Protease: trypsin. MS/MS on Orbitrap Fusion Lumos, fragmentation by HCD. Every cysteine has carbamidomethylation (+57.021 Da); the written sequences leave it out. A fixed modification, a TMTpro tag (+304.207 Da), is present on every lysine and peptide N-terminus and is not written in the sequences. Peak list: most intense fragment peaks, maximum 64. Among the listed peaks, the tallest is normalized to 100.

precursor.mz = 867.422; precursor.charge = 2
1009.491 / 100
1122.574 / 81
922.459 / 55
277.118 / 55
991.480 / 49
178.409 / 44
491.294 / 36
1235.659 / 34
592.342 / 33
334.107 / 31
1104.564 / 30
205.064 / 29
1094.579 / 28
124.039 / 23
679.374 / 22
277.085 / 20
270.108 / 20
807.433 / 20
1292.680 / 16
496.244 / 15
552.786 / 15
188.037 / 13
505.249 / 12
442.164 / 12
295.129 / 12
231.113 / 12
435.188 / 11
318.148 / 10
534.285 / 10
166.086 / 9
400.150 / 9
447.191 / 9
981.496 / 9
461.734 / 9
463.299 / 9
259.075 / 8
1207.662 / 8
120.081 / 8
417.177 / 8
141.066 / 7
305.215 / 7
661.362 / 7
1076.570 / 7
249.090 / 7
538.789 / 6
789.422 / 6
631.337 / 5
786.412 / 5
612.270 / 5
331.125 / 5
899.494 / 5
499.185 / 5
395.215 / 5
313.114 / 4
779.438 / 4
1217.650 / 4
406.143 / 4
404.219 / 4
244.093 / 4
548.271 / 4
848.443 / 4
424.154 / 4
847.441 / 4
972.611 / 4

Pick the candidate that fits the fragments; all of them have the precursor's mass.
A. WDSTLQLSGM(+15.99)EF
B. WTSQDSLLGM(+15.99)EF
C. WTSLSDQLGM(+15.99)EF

WTSQDSLLGM(+15.99)EF, labeled B.

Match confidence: confident
Annotated peaks: 120.08 [Imm-F] | 166.09 [y1] | 205.06 [internal-GM(+15.99)] | 244.09 [internal-QD] | 249.09 [internal-M(+15.99)E-CO] | 259.08 [internal-M(+15.99)E-H2O] | 277.09 [internal-M(+15.99)E] | 277.12 [y2-H2O] | 295.13 [y2] | 305.22 [cleaved tag] | 313.11 [internal-SQD-H2O] | 318.15 [internal-LGM(+15.99)] | 331.13 [internal-SQD] | 334.11 [internal-GM(+15.99)E] | 424.15 [y3-H2O] | 435.19 [y4-CH4SO] | 442.16 [y3] | 447.19 [internal-LGM(+15.99)E] | 463.30 [a1] | 491.29 [b1] | 499.19 [y4] | 548.27 [y5-CH4SO] | 592.34 [b2] | 612.27 [y5] | 661.36 [b3-H2O] | 679.37 [b3] | 779.44 [a4] | 789.42 [b4-H2O] | 807.43 [b4] | 922.46 [b5] | 981.50 [a6] | 991.48 [b6-H2O] | 1009.49 [b6] | 1094.58 [a7] | 1104.56 [b7-H2O] | 1122.57 [b7] | 1207.66 [a8] | 1217.65 [b8-H2O] | 1235.66 [b8] | 1292.68 [b9]